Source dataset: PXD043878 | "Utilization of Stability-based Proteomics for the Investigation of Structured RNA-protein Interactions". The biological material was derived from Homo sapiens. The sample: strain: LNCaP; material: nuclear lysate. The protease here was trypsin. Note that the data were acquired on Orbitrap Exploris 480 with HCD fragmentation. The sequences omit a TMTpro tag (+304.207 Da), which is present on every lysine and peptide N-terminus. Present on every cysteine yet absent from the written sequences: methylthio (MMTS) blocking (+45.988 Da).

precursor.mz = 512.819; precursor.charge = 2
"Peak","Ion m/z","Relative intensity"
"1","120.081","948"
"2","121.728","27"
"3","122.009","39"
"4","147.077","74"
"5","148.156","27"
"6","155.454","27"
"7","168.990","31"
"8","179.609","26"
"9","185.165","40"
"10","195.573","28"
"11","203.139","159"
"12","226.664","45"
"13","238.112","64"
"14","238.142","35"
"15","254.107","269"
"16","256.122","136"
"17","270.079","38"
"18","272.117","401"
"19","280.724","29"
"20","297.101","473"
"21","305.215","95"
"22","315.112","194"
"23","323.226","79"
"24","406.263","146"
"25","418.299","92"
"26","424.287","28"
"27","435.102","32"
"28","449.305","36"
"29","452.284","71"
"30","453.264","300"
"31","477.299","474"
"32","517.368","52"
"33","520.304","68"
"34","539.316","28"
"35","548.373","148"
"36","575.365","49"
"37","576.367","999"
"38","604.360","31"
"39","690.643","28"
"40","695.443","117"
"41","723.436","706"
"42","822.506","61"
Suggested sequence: TAVFVLA, 85% or another sequence or form, 15%
PTMs: only the fixed ones
Chemical formula: C43[13C]7H82N8[15N]2O12
Theoretical neutral mass: 1023.6289 Da
Bonds covered: 5 of 6
Neutral mass: 1023.623 Da
Annotated peaks: 120.081 immonium F; 203.139 y2; 305.215 intact tag; 406.263 b1; 449.305 a2; 477.299 b2; 548.373 a3; 576.367 b3; 695.443 a4; 723.436 b4; 822.506 b5